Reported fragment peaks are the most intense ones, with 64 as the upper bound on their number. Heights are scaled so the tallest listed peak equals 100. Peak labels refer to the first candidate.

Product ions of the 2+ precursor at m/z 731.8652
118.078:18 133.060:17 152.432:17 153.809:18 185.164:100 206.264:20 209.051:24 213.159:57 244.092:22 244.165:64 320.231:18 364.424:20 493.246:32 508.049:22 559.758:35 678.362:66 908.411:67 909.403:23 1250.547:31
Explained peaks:
493.25,y4
678.36,y6 +GK
908.41,y8 +DD
213.16,b2 +VI
559.76,y10-NH3++
185.16,a2
244.09,internal-DQ
Best match: VIDQVDDGKGNFR, 90%
Precursor error: -3.7 ppm | Intensity explained: 56% | Bonds covered: 4 of 12 | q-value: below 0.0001 | From protein: Putative Efflux transporter, membrane fusion protein (NITMOv2_4292, A0A0K2GIH5) | Protein's organism: Nitrospira moscoviensis | Order taken from the database: V1-I2, D3-V5, G8-K9, G10-R13

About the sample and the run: Organism of origin: Nitrospira moscoviensis. Experimental condition: run type: fraction series; strain: M-1; genome: NZ_CP011801.1; material: cells; medium: NOB mineral salts medium with nitrite; setting: membrane bioreactor, steady state; extract: soluble protein fraction, high pH reversed-phase fractionated; fraction: high pH fraction 8. Cleaved with trypsin. Instrument for these spectra: Q Exactive.